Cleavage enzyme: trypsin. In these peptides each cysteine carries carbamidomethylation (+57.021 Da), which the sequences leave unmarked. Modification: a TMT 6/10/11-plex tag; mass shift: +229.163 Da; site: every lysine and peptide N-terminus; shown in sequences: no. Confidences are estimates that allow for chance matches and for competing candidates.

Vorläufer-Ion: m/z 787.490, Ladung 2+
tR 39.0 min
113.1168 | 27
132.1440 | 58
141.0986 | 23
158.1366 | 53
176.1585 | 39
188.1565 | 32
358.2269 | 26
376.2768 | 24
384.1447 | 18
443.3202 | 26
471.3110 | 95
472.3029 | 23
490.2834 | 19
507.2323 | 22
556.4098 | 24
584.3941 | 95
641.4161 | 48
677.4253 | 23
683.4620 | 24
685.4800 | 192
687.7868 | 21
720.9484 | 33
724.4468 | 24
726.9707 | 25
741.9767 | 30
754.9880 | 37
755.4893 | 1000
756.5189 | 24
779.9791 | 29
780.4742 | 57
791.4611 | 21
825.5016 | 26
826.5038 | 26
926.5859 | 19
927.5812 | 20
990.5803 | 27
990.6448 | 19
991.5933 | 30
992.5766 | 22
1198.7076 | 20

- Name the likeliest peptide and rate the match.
  QLLGM(ox)TPIVK (near certain)

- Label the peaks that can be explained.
  358.2269 -> b1, 376.2768 -> y1, 443.3202 -> a2, 471.3110 -> b2, 584.3941 -> b3, 641.4161 -> b4, 685.4800 -> y4, 755.4893 -> prec-64^2+, 825.5016 -> b6-64, 826.5038 -> b6-64 M+1, 926.5859 -> y7-64, 927.5812 -> y7-64 M+1, 990.5803 -> y7, 1198.7076 -> b9

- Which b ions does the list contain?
  b1, b2, b3, b4 and b9.